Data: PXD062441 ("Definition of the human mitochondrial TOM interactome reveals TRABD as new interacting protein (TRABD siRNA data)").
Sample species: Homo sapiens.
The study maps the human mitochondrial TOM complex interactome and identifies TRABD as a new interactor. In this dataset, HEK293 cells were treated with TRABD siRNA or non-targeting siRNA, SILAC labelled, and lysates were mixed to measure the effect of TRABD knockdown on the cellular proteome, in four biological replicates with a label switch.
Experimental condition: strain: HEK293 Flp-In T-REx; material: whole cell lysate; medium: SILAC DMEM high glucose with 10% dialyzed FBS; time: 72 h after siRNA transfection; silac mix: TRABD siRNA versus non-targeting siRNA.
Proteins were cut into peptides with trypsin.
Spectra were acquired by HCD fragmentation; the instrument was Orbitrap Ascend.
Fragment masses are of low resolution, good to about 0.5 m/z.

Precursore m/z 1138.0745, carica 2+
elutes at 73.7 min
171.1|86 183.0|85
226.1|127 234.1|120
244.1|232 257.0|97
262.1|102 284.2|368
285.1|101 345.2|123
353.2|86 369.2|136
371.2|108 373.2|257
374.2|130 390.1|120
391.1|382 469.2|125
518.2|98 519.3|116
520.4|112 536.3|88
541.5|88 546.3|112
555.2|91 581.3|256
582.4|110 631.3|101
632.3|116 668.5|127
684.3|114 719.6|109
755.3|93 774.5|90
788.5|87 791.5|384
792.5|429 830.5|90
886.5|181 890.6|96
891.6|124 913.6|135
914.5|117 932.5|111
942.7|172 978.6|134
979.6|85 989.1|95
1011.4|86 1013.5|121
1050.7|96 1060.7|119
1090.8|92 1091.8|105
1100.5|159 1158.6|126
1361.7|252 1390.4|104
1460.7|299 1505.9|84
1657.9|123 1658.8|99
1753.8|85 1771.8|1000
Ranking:
- ENFIPTIVNFSAEEISDAIR(+10.01) (99%)
Calculated mass: 2274.1407 Da
Error: -2.8 ppm
Explained intensity: 37%
Bond coverage: 8 of 19
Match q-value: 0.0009
Species: Homo sapiens
Fragment assignments: y16 = 1771.8; b3 = 391.1; y13 = 1460.7; b3-H2O = 373.2; y12 = 1361.7; b2 = 244.1; a8 or y16 2+ = 886.5; y10 = 1100.5; y3 = 369.2; b2-H2O = 226.1; b10-NH3 = 1158.6; y9 = 1013.5; b8 = 914.5; y6 or b6-H2O = 684.3; b9-NH3 = 1011.4